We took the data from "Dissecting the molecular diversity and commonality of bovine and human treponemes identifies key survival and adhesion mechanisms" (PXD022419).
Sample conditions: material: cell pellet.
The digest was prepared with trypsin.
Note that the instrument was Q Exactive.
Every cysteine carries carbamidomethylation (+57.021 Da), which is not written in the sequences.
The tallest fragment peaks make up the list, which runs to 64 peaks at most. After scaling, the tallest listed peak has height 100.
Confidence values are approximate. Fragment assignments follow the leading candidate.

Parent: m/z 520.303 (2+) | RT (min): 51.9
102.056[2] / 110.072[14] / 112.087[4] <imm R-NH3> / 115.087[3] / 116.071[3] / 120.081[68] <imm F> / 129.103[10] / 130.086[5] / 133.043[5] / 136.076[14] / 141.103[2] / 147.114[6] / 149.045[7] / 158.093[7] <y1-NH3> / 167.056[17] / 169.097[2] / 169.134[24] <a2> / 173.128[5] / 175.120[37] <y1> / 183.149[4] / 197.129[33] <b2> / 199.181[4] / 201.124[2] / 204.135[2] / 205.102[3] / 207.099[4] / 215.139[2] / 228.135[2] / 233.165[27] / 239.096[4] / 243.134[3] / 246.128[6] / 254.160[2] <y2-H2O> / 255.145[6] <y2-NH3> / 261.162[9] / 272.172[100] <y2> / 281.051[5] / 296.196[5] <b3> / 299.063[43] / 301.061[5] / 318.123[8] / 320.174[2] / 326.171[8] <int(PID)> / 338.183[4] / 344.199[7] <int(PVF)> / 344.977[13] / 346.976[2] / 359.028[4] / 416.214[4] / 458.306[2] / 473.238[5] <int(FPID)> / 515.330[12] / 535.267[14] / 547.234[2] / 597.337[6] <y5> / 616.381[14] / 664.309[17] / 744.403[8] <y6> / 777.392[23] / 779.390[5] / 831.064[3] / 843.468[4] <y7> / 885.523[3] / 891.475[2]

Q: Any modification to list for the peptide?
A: No, none.

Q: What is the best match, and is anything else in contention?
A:
  VPVFPIDPR	confident
Looks chimeric with: SLHSVSDTLTGGLLR [z=3] - 201.124 [b2] | 338.183 [b3] | 458.306 [y4] | 515.330 [y5] | 616.381 [y6]